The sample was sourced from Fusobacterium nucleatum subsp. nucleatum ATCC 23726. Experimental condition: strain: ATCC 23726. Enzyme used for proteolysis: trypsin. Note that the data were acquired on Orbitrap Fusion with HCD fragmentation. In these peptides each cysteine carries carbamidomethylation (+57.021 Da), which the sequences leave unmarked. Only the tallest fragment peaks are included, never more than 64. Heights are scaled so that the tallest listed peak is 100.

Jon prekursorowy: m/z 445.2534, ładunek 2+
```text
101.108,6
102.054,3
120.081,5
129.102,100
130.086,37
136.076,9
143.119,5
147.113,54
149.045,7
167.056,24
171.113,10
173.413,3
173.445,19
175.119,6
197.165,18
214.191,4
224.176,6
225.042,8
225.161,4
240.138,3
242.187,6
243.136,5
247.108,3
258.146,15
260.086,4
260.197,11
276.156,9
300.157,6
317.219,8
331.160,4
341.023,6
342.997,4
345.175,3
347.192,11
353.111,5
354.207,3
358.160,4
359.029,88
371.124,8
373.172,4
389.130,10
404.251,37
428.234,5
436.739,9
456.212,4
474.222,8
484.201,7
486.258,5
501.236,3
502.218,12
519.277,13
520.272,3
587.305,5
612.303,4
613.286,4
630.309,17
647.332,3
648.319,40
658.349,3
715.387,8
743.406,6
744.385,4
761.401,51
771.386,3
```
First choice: KLEDSGIK (confident, 99%)
Elemental formula: C38H68N10O14 | Explained intensity: 60% | Bond coverage: 7 of 7 | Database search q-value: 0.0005 | Protein match: Periplasmic binding protein (HMPREF0397_1258, D5RDH3) | Location: 147-154 | Protein's organism: Fusobacterium nucleatum | Measured neutral mass: 888.492 Da
Ion assignments:
- 101.108: a1+
- 102.054: immonium E
- 129.102: y1-H2O+
- 130.086: y1-NH3+
- 143.119: internal-GI-CO
- 147.113: y1+
- 171.113: internal-GI
- 214.191: a2+
- 224.176: b2-H2O+
- 225.161: b2-NH3+
- 242.187: b2+
- 243.136: internal-LE
- 258.146: internal-SGI
- 260.086: internal-DSG
- 260.197: y2+
- 317.219: y3+
- 354.207: b3-NH3+
- 358.160: internal-LED
- 373.172: internal-DSGI
- 389.130: internal-EDSG
- 404.251: y4+
- 436.739: p-NH3++
- 486.258: b4+
- 519.277: y5+
- 612.303: b6-H2O+
- 613.286: b6-NH3+
- 630.309: b6+
- 648.319: y6+
- 744.385: y7-NH3+
- 761.401: y7+